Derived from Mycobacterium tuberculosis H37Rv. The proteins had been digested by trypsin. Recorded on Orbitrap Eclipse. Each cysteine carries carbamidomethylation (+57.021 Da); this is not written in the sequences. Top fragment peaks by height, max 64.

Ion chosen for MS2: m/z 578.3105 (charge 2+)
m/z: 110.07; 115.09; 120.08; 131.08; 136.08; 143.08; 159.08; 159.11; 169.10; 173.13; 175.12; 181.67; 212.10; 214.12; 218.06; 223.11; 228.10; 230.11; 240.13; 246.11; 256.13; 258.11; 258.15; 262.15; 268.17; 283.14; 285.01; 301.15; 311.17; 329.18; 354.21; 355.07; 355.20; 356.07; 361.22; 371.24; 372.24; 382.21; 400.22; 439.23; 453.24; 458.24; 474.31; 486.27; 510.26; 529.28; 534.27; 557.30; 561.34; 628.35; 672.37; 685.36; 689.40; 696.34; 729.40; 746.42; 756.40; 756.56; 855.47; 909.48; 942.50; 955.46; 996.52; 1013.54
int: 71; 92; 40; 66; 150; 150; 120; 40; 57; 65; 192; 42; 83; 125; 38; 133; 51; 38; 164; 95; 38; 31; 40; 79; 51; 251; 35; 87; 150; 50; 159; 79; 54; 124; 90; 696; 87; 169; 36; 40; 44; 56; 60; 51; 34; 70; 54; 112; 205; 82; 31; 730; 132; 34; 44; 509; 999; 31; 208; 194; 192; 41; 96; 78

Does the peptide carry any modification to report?
No, none to report.

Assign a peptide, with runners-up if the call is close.
AAASVAGAADPVR
Match confidence: confident, 99%
Could also be: -

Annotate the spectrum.
756.40 [y8], 685.36 [y7], 371.24 [y3], 283.14 [b4-H2O], 855.47 [y9], 942.50 [y10], 175.12 [y1], 382.21 [b5-H2O], 240.13 [int ASV-H2O], 354.21 [y3-NH3], 143.08 [b2], 214.12 [b3], 159.08 [int AS], 557.30 [y5], 996.52 [y11-NH3], 115.09 [a2], 301.15 [b4], 212.10 [int AAS-H2O], 628.35 [y6], 1013.54 [y11], 131.08 [int AS-CO], 486.27 [y4], 329.18 [int AASV], 453.24 [b6-H2O], 258.15 [int ASV], 230.11 [int AAS], 400.22 [b5], 510.26 [b7-H2O], 258.11 [int AAD]

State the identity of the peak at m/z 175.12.
The identity of the m/z 175.12 peak is y1: the last residue (R), charge 1+.